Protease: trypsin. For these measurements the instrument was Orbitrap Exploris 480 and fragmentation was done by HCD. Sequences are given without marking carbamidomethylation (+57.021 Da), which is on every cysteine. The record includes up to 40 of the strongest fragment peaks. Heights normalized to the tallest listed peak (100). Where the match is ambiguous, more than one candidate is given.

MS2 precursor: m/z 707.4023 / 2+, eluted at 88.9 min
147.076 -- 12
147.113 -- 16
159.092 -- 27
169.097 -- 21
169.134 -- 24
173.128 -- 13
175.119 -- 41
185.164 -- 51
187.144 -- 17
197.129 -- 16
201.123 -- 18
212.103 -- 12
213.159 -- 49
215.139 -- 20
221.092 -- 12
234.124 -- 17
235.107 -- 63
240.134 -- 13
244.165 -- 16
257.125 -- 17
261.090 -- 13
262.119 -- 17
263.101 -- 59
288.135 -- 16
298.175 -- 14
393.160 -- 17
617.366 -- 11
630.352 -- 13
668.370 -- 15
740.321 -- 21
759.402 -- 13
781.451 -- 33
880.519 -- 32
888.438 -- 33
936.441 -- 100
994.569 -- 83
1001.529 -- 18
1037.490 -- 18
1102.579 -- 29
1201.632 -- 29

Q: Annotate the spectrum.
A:
y1+	175.119
y6+	630.352
y7+	759.402
y8+	888.438
y9+	1001.529
y10+	1102.579
y11+	1201.632
b2+	213.159
a2+	185.164

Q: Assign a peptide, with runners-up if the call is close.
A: IVVTIEEGVAEVR (99%)

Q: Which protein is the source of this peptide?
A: Enoyl-CoA hydratase/isomerase (Rmet_5431, Q1LC36), residues 18 to 30.